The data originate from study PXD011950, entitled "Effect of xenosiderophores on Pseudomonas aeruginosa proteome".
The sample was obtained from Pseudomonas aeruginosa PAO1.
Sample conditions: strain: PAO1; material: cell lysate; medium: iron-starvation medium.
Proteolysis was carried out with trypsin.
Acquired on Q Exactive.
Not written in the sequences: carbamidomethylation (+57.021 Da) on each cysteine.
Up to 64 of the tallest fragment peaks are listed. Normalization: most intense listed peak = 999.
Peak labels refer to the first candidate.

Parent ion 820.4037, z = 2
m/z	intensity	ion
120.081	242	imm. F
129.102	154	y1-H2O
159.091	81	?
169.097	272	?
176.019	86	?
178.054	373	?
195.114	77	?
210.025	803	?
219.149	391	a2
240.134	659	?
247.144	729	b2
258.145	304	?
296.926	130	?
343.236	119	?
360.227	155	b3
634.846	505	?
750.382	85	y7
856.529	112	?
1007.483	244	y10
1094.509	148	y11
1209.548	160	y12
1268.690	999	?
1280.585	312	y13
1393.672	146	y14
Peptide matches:
#1 VFLAN[Deamidated]SGAEANEAAFK - 0.90
Mods: deamidation on N5 | Elemental formula: C73H110N18O25 | Calculated monoisotopic mass: 1638.7890 Da | Precursor error: +2.4 ppm | Explained intensity: 38% | Species: Pseudomonas aeruginosa | Neutral mass: 1638.793 Da | Residues whose order the peaks leave open: V1-F2, G7-E9, A10-K16